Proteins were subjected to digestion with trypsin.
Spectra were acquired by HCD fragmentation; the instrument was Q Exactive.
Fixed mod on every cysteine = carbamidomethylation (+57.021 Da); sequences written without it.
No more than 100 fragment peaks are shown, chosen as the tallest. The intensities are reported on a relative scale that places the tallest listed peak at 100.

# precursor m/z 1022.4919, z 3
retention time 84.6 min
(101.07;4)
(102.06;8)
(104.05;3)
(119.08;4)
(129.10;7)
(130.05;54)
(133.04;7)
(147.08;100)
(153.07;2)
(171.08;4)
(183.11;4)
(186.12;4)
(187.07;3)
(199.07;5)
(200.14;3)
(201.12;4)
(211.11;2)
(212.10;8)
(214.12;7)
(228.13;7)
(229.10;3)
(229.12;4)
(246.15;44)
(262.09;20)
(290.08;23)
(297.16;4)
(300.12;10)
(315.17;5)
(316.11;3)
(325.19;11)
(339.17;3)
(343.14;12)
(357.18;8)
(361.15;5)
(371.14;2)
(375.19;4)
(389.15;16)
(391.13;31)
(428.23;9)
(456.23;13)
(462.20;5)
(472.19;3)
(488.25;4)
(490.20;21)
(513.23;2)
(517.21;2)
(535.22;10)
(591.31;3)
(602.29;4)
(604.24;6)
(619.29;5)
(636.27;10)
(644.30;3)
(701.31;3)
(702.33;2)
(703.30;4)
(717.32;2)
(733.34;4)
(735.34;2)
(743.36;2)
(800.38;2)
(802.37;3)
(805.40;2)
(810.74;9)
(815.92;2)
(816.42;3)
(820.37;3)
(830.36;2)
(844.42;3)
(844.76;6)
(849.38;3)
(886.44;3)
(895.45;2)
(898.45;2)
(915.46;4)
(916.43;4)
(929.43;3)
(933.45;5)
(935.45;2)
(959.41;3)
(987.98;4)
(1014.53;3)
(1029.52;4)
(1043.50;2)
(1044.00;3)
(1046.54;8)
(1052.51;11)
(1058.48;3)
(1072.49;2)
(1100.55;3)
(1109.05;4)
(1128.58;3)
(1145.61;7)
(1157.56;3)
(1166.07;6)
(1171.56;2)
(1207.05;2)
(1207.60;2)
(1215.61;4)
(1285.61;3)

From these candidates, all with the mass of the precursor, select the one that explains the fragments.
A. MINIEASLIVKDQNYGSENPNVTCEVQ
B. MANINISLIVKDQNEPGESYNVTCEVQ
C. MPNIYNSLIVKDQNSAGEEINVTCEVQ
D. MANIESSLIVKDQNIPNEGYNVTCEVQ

C

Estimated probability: 0.99
Explained peaks: imm(Q) 101.07 | imm(E) 102.06 | imm(M) 104.05 | y1-NH3 130.05 | imm(C(cam)) 133.04 | y1 147.08 | int(SL-H2O) 183.11 | int(NV-CO) 186.12 | int(GE) 187.07 | int(SL) 201.12 | int(PN) 212.10 | int(NV) 214.12 | y2-H2O 228.13 | b2 229.10 | y2-NH3 229.12 | y2 246.15 | int(TC) 262.09 | int(CE) 290.08 | int(NSL-H2O) 297.16 | int(NSL) 315.17 | int(GEE) 316.11 | int(PNI) 325.19 | b3 343.14 | y3-H2O 357.18 | int(VTC) 361.15 | int(CEV-H2O) 371.14 | y3 375.19 | int(CEV) 389.15 | int(TCE) 391.13 | a4 428.23 | b4 456.23 | int(PNIY) 488.25 | int(VTCE) 490.20 | y4-H2O 517.21 | y4 535.22 | int(PNIYN) 602.29 | b5 619.29 | y5 636.27 | y6-H2O 717.32 | b6 733.34 | y6 735.34 | b14++ 815.92 | b14++ M+1 816.42 | b7 820.37 | y7 849.38 | b16-NH3++ 886.44 | b8-NH3 916.43 | b8 933.45 | b18++ 987.98 | b9-NH3 1029.52 | b19-H2O++ 1043.50 | b19-H2O++ M+1 1044.00 | b9 1046.54 | b19++ 1052.51 | b20++ 1109.05 | b10-NH3 1128.58 | b10 1145.61 | b21-NH3++ 1157.56 | b21++ 1166.07 | b22++ 1215.61